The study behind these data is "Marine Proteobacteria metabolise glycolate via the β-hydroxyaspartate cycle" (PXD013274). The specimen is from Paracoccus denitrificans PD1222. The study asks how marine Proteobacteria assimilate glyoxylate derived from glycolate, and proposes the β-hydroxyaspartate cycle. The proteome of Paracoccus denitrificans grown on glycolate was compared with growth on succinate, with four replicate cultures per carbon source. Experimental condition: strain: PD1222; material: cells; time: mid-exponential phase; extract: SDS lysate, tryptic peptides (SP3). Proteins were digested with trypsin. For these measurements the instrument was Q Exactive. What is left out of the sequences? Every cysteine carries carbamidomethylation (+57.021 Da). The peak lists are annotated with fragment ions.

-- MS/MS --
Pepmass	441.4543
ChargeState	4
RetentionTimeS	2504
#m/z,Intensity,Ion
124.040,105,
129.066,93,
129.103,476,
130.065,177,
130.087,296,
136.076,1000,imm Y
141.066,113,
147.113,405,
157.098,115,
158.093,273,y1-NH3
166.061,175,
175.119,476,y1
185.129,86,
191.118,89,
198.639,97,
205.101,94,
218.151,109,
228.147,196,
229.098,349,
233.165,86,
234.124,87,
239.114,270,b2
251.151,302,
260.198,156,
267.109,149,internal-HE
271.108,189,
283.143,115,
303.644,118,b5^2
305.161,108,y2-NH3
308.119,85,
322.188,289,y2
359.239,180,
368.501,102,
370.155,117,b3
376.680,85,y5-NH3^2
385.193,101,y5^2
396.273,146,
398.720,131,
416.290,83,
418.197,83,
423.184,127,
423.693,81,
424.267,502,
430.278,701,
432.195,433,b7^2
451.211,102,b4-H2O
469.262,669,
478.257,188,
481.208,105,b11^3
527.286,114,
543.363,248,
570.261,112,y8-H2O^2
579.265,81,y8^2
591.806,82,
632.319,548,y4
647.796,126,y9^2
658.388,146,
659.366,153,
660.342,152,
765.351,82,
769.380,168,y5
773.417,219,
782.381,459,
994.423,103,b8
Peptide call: HTMVHEQMHYFFR 0.99
PTMs: none
Elemental formula: C80H111N23O19S2
Precursor mass error: +0.7 ppm
Explained intensity: 36%
Cleavages seen: 9 of 12
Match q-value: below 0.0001
Protein match: Citrate synthase (Pden_3716, A1B8D9)
Position in protein: 112-124
Neutral mass: 1761.788 Da